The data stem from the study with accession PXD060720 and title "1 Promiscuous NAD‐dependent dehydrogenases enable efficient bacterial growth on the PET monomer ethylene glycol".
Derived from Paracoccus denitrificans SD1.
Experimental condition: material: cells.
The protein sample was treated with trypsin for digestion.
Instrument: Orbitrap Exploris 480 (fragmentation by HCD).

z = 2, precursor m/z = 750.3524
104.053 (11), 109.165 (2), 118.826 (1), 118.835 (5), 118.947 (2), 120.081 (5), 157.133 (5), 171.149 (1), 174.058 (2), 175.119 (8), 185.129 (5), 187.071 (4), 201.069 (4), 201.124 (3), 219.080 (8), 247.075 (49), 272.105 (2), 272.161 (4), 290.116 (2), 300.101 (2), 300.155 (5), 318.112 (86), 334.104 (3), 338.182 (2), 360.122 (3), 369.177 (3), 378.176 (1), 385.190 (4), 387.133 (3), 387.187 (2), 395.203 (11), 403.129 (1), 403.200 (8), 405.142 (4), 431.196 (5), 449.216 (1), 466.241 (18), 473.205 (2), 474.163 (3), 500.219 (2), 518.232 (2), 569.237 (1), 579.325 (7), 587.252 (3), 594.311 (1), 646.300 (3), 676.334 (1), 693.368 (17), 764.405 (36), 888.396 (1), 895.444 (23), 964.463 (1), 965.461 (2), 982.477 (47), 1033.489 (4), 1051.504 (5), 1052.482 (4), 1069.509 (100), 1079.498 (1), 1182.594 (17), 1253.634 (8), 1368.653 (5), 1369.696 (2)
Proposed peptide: MDALSSMANIAGYR, probability 0.99
Modified residues: none
From protein: NAD(P) transhydrogenase subunit alpha (Pden_4048, A1B9C0)
Taxon: Paracoccus denitrificans
Stretches of unproven order: none
Fragment ions: y10 at 1069.509; b3 at 318.112; b2 at 247.075; y9 at 982.477; y7 at 764.405; y8 at 895.444; y4 at 466.241; y6 at 693.368; y11 at 1182.594; imm M at 104.053; y3 at 395.203; y1 at 175.119; a4 at 403.200; a2 at 219.080; y12 at 1253.634; y5 at 579.325; internal DAL at 300.155; b4 at 431.196; y13 at 1368.653; internal AL-28 at 157.133; y10-18 at 1051.504; internal AL at 185.129; internal DA at 187.071; internal ALS at 272.161; y10-17 at 1052.482; b6-18 at 587.252; internal LS at 201.124; y2 at 338.182; internal DALS at 387.187; b5 at 518.232; b5-18 at 500.219; b3-18 at 300.101; a3 at 290.116; y9-18 isotope at 965.461; y9-18 at 964.463; y3-17 at 378.176; y4-17 at 449.216